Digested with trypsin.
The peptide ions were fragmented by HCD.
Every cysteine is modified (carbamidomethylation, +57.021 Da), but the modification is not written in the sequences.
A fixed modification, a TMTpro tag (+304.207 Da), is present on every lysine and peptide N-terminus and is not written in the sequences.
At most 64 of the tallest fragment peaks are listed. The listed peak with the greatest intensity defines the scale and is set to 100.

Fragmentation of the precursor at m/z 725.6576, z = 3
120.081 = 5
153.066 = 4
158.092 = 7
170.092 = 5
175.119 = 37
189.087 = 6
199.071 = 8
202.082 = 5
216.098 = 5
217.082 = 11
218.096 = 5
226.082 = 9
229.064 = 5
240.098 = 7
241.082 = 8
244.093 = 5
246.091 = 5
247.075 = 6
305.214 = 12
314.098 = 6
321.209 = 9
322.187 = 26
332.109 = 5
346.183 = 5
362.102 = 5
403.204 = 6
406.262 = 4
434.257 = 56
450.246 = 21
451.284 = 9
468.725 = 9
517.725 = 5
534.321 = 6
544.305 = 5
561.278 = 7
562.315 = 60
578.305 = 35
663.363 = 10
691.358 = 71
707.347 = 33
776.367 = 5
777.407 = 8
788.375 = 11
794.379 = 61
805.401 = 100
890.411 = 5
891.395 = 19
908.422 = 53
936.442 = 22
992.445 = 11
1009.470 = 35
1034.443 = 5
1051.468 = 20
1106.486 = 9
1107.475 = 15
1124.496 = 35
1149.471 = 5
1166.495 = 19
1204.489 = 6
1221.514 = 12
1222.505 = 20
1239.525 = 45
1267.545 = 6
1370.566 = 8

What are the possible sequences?
EQENMDDTNSEQQFR (prob. 0.99)

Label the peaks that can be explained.
m/z 120.081: Imm-F
m/z 158.092: y1-17
m/z 175.119: y1
m/z 189.087: internal-DT-28
m/z 199.071: internal-DT-18
m/z 202.082: internal-NS
m/z 216.098: internal-TN
m/z 217.082: internal-DT
m/z 218.096: internal-NM-28
m/z 226.082: internal-EN-18
m/z 244.093: internal-EN
m/z 246.091: internal-NM
m/z 247.075: internal-MD
m/z 305.214: tag ion
m/z 314.098: internal-DDT-18
m/z 322.187: y2
m/z 332.109: internal-DDT
m/z 362.102: internal-MDD
m/z 406.262: a1
m/z 434.257: b1
m/z 450.246: y3
m/z 534.321: a2
m/z 544.305: b2-18
m/z 561.278: y4-17
m/z 562.315: b2
m/z 578.305: y4
m/z 663.363: a3
m/z 691.358: b3
m/z 707.347: y5
m/z 776.367: y6-18
m/z 777.407: a4
m/z 788.375: b4-17
m/z 794.379: y6
m/z 805.401: b4
m/z 890.411: y7-18
m/z 891.395: y7-17
m/z 908.422: y7
m/z 936.442: b5
m/z 992.445: y8-17
m/z 1009.470: y8
m/z 1034.443: b6-17
m/z 1051.468: b6
m/z 1106.486: y9-18
m/z 1107.475: y9-17
m/z 1124.496: y9
m/z 1149.471: b7-17
m/z 1166.495: b7
m/z 1221.514: y10-18
m/z 1222.505: y10-17
m/z 1239.525: y10
m/z 1267.545: b8
m/z 1370.566: y11

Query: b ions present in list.
b1, b2, b3, b4, b5, b6, b7 and b8.